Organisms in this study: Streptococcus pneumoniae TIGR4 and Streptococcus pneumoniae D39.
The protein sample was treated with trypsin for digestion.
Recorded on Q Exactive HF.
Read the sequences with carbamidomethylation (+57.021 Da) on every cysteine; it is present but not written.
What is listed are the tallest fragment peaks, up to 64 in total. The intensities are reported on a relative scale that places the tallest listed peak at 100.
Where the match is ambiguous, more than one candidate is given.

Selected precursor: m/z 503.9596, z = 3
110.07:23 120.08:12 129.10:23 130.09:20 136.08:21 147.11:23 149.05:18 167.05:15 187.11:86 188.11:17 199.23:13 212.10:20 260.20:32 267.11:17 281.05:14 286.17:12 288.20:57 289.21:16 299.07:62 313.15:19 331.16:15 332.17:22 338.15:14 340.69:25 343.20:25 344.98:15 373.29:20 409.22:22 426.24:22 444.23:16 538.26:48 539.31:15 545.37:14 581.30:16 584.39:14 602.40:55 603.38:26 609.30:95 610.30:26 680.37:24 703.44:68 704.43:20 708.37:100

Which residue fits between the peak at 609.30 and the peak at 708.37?
The gap comes to 99.07. The residue that fits is valine (V), residue mass 99.07.

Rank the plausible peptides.
TGLHEAVVTGTALIK
Confidence: 99%

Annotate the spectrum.
708.37 b7, 609.30 b6, 703.44 y7, 602.40 y6, 538.26 b5, 260.20 y2, 680.37 a7, 147.11 y1, 110.07 imm(H), 129.10 y1-H2O, 409.22 b4, 130.09 y1-NH3, 373.29 y3, 267.11 HE internal, 331.16 TGTA internal, 584.39 y6-H2O, 545.37 y5

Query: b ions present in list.
b4, b5, b6 and b7.

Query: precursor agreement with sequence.
The calculated m/z equals 503.9594; accordingly, the error equals +0.5 ppm.